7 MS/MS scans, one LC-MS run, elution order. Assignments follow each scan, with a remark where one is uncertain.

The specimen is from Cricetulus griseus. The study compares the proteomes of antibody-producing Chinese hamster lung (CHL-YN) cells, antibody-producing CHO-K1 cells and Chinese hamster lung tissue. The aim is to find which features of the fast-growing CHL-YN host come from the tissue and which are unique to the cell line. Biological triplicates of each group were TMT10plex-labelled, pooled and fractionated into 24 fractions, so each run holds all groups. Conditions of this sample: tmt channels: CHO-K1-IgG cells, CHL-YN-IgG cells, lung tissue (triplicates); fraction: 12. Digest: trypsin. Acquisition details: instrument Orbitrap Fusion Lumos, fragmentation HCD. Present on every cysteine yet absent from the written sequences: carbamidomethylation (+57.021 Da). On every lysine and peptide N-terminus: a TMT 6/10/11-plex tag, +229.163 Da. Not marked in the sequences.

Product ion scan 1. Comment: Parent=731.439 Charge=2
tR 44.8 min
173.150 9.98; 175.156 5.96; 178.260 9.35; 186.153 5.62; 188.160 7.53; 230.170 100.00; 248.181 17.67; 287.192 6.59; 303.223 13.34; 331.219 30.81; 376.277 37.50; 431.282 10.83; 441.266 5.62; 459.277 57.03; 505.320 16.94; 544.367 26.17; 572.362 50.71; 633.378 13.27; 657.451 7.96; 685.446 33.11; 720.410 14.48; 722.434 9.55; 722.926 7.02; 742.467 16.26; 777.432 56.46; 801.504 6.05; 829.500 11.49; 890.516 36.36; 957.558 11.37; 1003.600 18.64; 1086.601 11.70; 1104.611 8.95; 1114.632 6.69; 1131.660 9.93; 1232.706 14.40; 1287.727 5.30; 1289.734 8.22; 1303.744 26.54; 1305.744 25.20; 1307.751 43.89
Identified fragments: y1 +K at 376.28, y2 +E at 505.32, y3 +Q at 633.38, y4 +S at 720.41, y5 +G at 777.43, y6 +L at 890.52, y7 +L at 1003.60, y8 +Q at 1131.66, b1 +T at 331.22, b2 +Q at 459.28, b3 +L at 572.36, b4 +L at 685.45, b5 +G at 742.47, b6 +S at 829.50, b7 +Q at 957.56, b8 +E at 1086.60, y8-NH3 at 1114.63, b2-H2O at 441.27, a1 at 303.22, a2 at 431.28, a3 at 544.37, a4 at 657.45, a6 at 801.50, p-H2O²⁺ at 722.43, p-NH3²⁺ at 722.93, tag ion at 230.17
Sequence: TQLLGSQEK
Probability: 0.99
Next best: -
Calculated monoisotopic mass: 1460.8604 Da

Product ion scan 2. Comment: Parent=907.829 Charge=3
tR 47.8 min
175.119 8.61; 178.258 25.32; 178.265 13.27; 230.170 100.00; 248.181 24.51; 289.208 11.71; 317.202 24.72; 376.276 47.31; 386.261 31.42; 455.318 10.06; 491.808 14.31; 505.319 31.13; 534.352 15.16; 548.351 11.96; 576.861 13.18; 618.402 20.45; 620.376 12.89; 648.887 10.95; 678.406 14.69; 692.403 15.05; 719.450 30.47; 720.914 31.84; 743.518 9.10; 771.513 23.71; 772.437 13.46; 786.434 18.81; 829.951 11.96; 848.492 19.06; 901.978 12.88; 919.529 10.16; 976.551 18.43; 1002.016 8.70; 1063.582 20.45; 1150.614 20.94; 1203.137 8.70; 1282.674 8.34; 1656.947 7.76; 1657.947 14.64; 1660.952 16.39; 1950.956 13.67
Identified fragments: y1 +K at 376.28, y2 +E at 505.32, y3 +L at 618.40, y4 +T at 719.45, y5 +E at 848.49, y6 +A at 919.53, y7 +G at 976.55, y8 +S at 1063.58, y9 +S at 1150.61, y19 at 1950.96, y21²⁺ +PK at 1203.14, b1 +S at 317.20, b3 +PK at 771.51, b3²⁺ at 386.26, b6²⁺ +PGG at 491.81, b7²⁺ +L at 548.35, b8²⁺ +G at 576.86, b9²⁺ +S at 620.38, b10²⁺ +G at 648.89, b11²⁺ +S at 692.40, b12²⁺ +G at 720.91, b13²⁺ +M at 786.43, b14²⁺ +S at 829.95, b16²⁺ +SG at 901.98, b18²⁺ +AE at 1002.02, a1 at 289.21, a3 at 743.52, PK internal at 455.32, tag ion at 230.17
Sequence: SPKPGGLGSGSGMSSGAETLEK
Probability: 0.99
Next best: -
Calculated monoisotopic mass: 2720.4623 Da

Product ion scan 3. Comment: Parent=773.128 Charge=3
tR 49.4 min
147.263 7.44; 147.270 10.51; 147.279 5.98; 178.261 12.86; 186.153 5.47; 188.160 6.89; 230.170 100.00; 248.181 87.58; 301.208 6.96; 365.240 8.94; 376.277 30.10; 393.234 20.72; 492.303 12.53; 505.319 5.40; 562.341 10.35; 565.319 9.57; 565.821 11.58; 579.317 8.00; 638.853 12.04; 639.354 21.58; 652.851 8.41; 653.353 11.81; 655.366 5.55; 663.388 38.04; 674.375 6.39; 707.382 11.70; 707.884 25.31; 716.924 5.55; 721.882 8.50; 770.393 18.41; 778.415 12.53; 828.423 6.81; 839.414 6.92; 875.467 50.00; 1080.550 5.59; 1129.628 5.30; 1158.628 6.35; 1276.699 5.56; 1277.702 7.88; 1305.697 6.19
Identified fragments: y1 +K at 376.28, b1 +A at 301.21, tag ion at 230.17
Sequence: ALAENSGVKANEVISK
Probability: 0.60
Next best: -

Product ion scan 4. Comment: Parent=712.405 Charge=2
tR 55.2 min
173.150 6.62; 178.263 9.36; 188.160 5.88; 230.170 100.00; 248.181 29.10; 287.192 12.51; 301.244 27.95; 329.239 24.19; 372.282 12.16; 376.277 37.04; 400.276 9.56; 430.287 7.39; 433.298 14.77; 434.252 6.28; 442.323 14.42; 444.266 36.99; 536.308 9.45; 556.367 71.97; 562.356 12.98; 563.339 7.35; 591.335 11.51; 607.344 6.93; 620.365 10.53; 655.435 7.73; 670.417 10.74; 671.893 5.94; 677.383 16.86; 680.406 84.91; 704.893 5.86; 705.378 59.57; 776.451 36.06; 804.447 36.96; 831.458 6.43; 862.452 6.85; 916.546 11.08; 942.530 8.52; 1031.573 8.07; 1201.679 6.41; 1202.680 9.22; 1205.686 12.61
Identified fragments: y1 +K at 376.28, y2 +W at 562.36, y3 +D at 677.38, y5 +GP at 831.46, b1 +V at 329.24, b2 +T at 430.29, b6 at 862.45, a1 at 301.24, tag ion at 230.17
Sequence: VTYGPDWK
Probability: 0.95
Next best: -
Calculated monoisotopic mass: 1422.7913 Da
Likely interfering peptide: VDFNVPM(+15.99)K [z=2] - b2 at 444.27, b3 at 591.34, y3 at 620.37, b4 at 705.38, b5 at 804.45

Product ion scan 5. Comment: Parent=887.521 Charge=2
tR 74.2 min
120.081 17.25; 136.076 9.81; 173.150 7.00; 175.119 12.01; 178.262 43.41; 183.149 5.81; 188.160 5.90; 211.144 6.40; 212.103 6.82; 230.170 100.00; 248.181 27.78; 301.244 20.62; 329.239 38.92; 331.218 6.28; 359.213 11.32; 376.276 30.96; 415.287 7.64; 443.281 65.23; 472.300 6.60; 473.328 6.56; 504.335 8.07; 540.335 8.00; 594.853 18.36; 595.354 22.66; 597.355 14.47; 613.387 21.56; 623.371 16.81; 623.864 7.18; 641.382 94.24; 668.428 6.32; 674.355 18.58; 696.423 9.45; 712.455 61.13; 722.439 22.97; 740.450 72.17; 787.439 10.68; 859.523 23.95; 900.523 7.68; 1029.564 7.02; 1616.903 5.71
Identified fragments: y1 +K at 376.28, y2 +Q at 504.34, b1 +E at 359.21, b2 +L at 472.30, b4 +SD at 674.36, b5 +L at 787.44, b6 +I at 900.52, b7 +E at 1029.56, a1 at 331.22, tag ion at 230.17
Sequence: ELSDLIEQLQK
Probability: 0.90
Next best: -
Calculated monoisotopic mass: 1773.0290 Da

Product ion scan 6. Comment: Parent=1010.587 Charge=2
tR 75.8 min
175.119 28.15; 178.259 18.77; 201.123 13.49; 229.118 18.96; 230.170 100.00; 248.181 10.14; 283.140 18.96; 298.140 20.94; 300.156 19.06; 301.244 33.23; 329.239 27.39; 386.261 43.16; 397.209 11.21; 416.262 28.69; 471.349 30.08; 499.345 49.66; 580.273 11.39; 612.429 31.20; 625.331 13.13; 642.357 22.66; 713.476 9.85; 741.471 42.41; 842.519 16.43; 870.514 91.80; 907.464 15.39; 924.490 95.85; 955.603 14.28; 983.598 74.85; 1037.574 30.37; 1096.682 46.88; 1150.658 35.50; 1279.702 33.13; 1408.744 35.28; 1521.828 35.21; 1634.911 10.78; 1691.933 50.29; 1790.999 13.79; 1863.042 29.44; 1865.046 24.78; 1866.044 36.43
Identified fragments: y1 +R at 175.12, y4 +AVA at 416.26, y6 +PE at 642.36, y9 +PGQ at 924.49, y10 +L at 1037.57, y11 +L at 1150.66, y12 +E at 1279.70, y13 +E at 1408.74, y14 +L at 1521.83, y15 +L at 1634.91, y16 +G at 1691.93, b1 +V at 329.24, b2 +G at 386.26, b3 +L at 499.35, b4 +L at 612.43, b5 +E at 741.47, b6 +E at 870.51, b7 +L at 983.60, b8 +L at 1096.68, y6-NH3 at 625.33, y9-NH3 at 907.46, a1 at 301.24, a3 at 471.35, a5 at 713.48, a6 at 842.52, a7 at 955.60, PGQ internal at 283.14, PEA internal at 298.14, EAV internal at 300.16, PEAV internal at 397.21, PGQPEA internal at 580.27, tag ion at 230.17
Sequence: VGLLEELLPGQPEAVAR
Probability: 0.99
Next best: -
Calculated monoisotopic mass: 2019.1567 Da
From protein: Glutathione synthetase (Gss, G3HAP7)

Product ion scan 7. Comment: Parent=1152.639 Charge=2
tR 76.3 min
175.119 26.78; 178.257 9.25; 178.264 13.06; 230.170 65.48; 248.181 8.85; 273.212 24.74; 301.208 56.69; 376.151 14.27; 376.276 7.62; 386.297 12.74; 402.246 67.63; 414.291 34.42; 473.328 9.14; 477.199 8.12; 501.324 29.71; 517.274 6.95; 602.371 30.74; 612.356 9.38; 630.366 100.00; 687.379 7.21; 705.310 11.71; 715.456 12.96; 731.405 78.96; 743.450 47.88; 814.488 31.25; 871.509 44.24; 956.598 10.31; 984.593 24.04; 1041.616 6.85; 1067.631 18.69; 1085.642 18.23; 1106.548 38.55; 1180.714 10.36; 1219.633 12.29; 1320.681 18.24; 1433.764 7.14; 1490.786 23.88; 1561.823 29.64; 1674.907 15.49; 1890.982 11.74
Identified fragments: y1 +R at 175.12, y3 +QV at 402.25, y4 +D at 517.27, y6 +TL at 731.41, y9 +PYD at 1106.55, y10 +L at 1219.63, y11 +T at 1320.68, y12 +L at 1433.76, y13 +G at 1490.79, y14 +A at 1561.82, y17 +SEI at 1890.98, b1 +A at 301.21, b2 +L at 414.29, b3 +S at 501.32, b4 +E at 630.37, b5 +I at 743.45, b6 +A at 814.49, b7 +G at 871.51, b8 +L at 984.59, b9 +T at 1085.64, b14 at 1674.91, b4-H2O at 612.36, b9-H2O at 1067.63, b10-H2O at 1180.71, a1 at 273.21, a2 at 386.30, a3 at 473.33, a4 at 602.37, a5 at 715.46, a8 at 956.60, PYD internal at 376.15, PYDT internal at 477.20, PYDTLD internal at 705.31, tag ion at 230.17
Sequence: ALSEIAGLTLPYDTLDQVR
Probability: 0.99
Next best: -
Calculated monoisotopic mass: 2303.2576 Da
From protein: NADH-ubiquinone oxidoreductase 75 kDa subunit, mitochondrial (Ndufs1, G3HDL7)